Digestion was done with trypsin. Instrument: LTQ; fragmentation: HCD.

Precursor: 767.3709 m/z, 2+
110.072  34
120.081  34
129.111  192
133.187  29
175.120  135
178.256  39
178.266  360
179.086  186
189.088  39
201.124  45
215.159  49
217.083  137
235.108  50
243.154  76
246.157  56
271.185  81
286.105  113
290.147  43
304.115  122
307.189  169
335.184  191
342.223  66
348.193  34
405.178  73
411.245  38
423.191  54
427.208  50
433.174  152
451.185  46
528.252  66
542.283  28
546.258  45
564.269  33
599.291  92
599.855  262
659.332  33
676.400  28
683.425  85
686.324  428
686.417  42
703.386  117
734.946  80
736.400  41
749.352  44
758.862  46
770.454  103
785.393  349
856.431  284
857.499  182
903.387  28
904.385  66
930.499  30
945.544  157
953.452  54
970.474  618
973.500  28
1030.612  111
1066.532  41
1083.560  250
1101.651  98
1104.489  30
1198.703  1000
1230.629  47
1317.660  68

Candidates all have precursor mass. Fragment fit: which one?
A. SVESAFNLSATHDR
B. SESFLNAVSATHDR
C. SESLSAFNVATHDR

Answer: B (SESFLNAVSATHDR).

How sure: 0.99
Peak labels:
110.072  imm(H)
120.081  imm(F)
175.120  y1
189.088  a2
217.083  b2
235.108  int SF
286.105  b3-H2O
290.147  y2
304.115  b3
348.193  int SFL
423.191  a4
427.208  y3
433.174  b4-H2O
451.185  b4
528.252  y4
542.283  y10²⁺
546.258  b5-H2O
564.269  b5
599.291  y5
659.332  y12²⁺
686.324  y6
749.352  b7
758.862  p-NH3²⁺
785.393  y7
856.431  y8
953.452  y9-NH3
970.474  y9
1066.532  y10-NH3
1083.560  y10
1230.629  y11
1317.660  y12